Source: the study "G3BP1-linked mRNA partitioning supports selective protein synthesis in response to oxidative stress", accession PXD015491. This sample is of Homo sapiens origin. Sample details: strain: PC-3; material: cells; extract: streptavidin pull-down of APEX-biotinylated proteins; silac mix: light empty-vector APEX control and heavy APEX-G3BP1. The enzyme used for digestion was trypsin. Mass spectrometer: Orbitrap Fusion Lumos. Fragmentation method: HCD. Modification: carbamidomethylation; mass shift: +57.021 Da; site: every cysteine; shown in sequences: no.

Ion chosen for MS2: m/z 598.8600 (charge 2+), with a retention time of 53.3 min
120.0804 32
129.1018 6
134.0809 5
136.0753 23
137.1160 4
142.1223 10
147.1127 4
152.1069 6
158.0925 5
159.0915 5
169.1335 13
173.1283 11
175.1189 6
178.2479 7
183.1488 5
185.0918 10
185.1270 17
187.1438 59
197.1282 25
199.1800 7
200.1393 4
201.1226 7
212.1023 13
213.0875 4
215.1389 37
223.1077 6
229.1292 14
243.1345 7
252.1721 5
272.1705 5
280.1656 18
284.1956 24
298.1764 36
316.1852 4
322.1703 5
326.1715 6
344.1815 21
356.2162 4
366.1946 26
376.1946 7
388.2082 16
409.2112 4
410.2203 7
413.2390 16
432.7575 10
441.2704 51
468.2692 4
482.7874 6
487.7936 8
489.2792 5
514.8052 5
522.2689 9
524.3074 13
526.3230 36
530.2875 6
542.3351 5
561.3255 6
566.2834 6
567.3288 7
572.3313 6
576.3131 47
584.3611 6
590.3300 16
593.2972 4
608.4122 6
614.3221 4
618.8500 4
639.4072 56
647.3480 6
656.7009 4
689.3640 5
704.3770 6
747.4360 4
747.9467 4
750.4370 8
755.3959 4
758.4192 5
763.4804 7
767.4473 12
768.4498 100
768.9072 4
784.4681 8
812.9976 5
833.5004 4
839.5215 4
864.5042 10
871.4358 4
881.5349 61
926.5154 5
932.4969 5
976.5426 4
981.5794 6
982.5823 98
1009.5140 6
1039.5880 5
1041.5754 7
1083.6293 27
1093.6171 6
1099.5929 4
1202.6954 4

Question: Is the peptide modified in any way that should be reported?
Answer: Yes. Modification entry: a heavy SILAC label on R10.

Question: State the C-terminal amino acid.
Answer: R (arginine).

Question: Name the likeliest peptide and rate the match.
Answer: LTTLELLEVR[Label:13C(6)15N(4)]
Confidence in the match: confident

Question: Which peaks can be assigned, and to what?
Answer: y1+ at 185.1270, a2+ at 187.1438, b2-H2O+ at 197.1282, b2+ at 215.1389, int. LE at 243.1345, y2+ at 284.1956, b3-H2O+ at 298.1764, b3+ at 316.1852, int. TLE-H2O at 326.1715, int. TLE at 344.1815, int. LEL at 356.2162, y3+ at 413.2390, y7-NH3++ at 432.7575, y7++ at 441.2704, y8-H2O++ at 482.7874, y4+ at 526.3230, y5+ at 639.4072, y6-H2O+ at 750.4370, y6+ at 768.4498, y7-NH3+ at 864.5042, y7+ at 881.5349, y8+ at 982.5823, y9+ at 1083.6293

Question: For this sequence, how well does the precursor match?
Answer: Calculated m/z 598.8599 implies an error of +0.2 ppm.

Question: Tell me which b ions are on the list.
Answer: b2 and b3.

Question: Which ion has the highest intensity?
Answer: That's y6+ at m/z 768.4498, in other words the last 6 residues (ELLEVR), charge 1+.

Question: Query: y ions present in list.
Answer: y1, y2, y3, y4, y5, y6, y7, y8 and y9.